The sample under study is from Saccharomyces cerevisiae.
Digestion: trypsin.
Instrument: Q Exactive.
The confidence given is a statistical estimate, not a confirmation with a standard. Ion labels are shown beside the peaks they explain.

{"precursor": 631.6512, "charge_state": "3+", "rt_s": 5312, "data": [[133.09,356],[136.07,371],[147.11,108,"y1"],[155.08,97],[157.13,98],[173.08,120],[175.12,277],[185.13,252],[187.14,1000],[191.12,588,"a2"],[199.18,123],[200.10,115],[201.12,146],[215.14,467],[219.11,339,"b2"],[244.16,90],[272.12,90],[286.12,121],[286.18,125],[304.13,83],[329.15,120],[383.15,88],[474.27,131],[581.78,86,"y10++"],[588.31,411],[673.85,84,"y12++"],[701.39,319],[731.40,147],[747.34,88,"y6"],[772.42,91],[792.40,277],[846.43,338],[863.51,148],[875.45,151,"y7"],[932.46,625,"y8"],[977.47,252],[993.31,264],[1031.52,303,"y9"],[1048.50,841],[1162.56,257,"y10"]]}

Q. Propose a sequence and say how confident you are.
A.
1) FAQAEALMVGKDEEQVK, almost certain

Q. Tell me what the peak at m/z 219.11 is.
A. At m/z 219.11 the ion is b2, which denotes the first 2 residues (FA), charge 1+.